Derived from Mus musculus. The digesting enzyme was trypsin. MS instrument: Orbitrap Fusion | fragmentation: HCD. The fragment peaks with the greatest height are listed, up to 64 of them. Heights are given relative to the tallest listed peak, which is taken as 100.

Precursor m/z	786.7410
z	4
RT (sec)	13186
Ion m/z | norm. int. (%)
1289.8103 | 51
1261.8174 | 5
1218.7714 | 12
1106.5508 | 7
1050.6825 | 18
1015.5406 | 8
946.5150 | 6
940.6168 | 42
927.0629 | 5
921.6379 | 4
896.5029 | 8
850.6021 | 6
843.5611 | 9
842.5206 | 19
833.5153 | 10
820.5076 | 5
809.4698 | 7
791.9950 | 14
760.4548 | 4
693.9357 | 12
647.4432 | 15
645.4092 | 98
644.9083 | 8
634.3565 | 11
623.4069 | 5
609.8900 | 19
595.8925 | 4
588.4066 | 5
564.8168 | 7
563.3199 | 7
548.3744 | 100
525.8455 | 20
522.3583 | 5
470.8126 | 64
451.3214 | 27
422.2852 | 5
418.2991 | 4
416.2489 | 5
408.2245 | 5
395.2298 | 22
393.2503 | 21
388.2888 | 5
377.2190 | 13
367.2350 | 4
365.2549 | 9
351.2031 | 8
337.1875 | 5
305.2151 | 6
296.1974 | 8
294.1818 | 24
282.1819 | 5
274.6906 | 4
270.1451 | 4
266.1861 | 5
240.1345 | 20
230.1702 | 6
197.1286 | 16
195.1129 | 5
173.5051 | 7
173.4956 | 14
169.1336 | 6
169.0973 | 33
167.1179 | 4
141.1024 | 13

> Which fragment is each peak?
141.1024 (internal PA-28); 167.1179 (internal PP-28); 169.0973 (internal PA); 169.1336 (internal PV-28); 195.1129 (internal PP); 197.1286 (internal PV); 240.1345 (internal PAA); 270.1451 (internal TPA); 274.6906 (y2^2); 282.1819 (internal PAL); 294.1818 (internal PPV); 296.1974 (internal PVV); 305.2151 (whole tag); 337.1875 (internal PAAP); 393.2503 (internal PPVV); 395.2298 (internal PPVT); 408.2245 (internal PAAPA); 418.2991 (b1); 422.2852 (y5^2); 451.3214 (y1); 470.8126 (y6^2); 525.8455 (b4^2); 548.3744 (y2); 563.3199 (internal PPVTPA); 609.8900 (b6^2); 645.4092 (b7^2); 647.4432 (y3); 693.9357 (b8^2); 791.9950 (b10^2); 833.5153 (b11-18^2); 842.5206 (b11^2); 843.5611 (y5); 850.6021 (b2); 921.6379 (b3); 940.6168 (y6); 1050.6825 (b4); 1218.7714 (b6); 1261.8174 (a7); 1289.8103 (b7)

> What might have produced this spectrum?
  (+304.21)-LK(+304.21)AEPAAPPVTPAAPALPPVVPK(+304.21): 0.99